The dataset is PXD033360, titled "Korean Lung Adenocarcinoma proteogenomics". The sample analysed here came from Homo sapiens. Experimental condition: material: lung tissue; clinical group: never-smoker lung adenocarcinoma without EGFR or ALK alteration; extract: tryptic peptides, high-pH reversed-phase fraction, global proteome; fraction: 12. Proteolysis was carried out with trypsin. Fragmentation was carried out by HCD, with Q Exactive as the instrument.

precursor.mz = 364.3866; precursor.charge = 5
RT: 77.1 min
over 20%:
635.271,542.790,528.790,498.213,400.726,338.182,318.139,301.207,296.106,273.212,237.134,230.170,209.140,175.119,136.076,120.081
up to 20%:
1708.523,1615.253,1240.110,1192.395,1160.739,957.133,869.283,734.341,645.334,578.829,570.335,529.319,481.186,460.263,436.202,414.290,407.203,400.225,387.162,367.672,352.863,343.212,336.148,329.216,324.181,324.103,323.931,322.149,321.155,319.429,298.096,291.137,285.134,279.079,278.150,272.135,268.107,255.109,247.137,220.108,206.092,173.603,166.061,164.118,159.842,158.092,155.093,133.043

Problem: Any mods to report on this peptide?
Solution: Yes. Modification(s): a TMT 6/10/11-plex tag on the N-terminus and carbamidomethylation on C10.

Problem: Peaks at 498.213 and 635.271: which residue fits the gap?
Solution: The separation is 137.058, consistent with histidine (H) at residue mass 137.059.

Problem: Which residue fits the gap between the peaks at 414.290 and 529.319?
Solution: The difference is 115.029, which corresponds to aspartate (D), residue mass 115.027.

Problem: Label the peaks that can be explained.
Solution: 120.081 [imm F], 133.043 [imm C(cam)], 136.076 [imm Y], 158.092 [y1-17], 175.119 [y1], 209.140 [internal-HV-28], 230.170 [tag ion], 237.134 [internal-HV], 272.135 [internal-DR], 273.212 [a1], 285.134 [internal-FH], 291.137 [y6^3], 296.106 [internal-C[Carbamidomethyl]Y-28], 298.096 [internal-HC[Carbamidomethyl]], 301.207 [b1], 318.139 [y4^2], 321.155 [y2-17], 324.103 [internal-C[Carbamidomethyl]Y], 338.182 [y2], 343.212 [b4^2], 367.672 [y5^2], 387.162 [internal-DRD], 400.726 [b5^2], 414.290 [b2], 436.202 [y6^2], 481.186 [y3-17], 498.213 [y3], 529.319 [b3], 542.790 [b7^2], 635.271 [y4], 734.341 [y5]

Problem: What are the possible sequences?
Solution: [TMT6plex]-ALDRDFHVHC[Carbamidomethyl]YR
Certainty: confident

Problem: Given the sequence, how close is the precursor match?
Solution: The expected m/z is 364.3872, making the error -1.5 ppm.

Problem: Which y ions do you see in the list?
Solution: y1, y2, y3, y4, y5 and y6.

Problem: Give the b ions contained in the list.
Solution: b1, b2, b3, b4, b5 and b7.